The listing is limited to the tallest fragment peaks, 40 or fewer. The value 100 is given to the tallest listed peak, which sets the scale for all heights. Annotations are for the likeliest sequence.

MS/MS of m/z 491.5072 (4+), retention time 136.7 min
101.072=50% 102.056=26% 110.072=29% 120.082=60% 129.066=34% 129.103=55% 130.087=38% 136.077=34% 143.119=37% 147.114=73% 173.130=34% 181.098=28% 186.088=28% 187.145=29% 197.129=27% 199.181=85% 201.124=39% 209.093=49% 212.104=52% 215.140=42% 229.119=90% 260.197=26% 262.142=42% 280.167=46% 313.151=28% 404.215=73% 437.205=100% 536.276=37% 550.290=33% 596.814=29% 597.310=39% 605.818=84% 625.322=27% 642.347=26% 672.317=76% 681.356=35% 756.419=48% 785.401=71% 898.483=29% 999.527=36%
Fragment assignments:
mz,ion
147.114,y1
262.142,y2
672.317,y5
785.401,y6
898.483,y7
999.527,y8
605.818,y10^2+
404.215,y10^3+
625.322,b6
129.103,y1-H2O
130.087,y1-NH3
596.814,y10-H2O^2+
597.310,y10-NH3^2+
209.093,b2-H2O
437.205,b4-H2O
550.290,b5-H2O
102.056,a1
186.088,internal-GQ
187.145,internal-TL-CO
197.129,internal-PV
201.124,internal-VE-CO
212.104,internal-PN
215.140,internal-TL
229.119,internal-VE
313.151,internal-PNT
101.072,imm. Q
110.072,imm. H
Possible identities:
1. EPVELGQPNTLIC[Carbamidomethyl]HIDK (0.99)
Modifications: carbamidomethylation on C13 | Theoretical neutral mass: 1961.9881 Da | Precursor error: +5.9 ppm | Explained intensity: 71% | Taxon: Homo sapiens | Precursor neutral mass: 1962.000 Da | Order taken from the database: E1-G6, P8-N9, C13-I15

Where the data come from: In terms of species, the sample is from Homo sapiens. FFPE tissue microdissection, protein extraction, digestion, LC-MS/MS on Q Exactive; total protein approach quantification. Experimental condition: material: colorectal tissue, microdissected cells (FFPE); clinical group: adenoma. Cleavage enzyme: trypsin. Which fragmentation method? HCD.